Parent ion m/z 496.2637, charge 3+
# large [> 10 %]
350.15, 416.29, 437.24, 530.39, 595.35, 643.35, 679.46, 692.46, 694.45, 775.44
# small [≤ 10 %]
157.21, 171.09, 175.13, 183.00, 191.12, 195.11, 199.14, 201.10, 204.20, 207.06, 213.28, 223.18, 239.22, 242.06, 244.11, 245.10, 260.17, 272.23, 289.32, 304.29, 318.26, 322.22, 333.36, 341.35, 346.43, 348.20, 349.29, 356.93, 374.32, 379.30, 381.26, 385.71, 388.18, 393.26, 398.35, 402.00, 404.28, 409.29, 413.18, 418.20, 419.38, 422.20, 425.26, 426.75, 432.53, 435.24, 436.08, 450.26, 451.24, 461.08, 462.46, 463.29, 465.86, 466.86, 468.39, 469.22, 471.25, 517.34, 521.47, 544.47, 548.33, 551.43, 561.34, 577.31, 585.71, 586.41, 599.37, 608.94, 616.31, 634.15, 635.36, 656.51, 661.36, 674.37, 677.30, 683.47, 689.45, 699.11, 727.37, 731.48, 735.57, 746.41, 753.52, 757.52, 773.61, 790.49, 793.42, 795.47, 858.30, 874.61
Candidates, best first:
1. THWGLVTGSSSGIGK [0.99]
Mods: none
Chemical formula: C65H103N19O21
Bonds covered: 8 of 14
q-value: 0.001
Assignments: y2 (204.20) | b2 (239.22) | y7 2+ (318.26) | y4 (374.32) | y6-H2O (530.39) | y6 (548.33) | b5 (595.35) | y7 (635.36) | y8-H2O (674.37) | y8 (692.46) | b6 (694.45) | y9-H2O (775.44) | y9 (793.42) | b7 (795.47)

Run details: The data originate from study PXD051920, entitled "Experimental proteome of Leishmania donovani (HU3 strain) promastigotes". Species sampled: Leishmania donovani. For digestion, trypsin was used. Mass spectrometer: LTQ Orbitrap Velos. The fragment scans are low resolution (about ±0.5 m/z).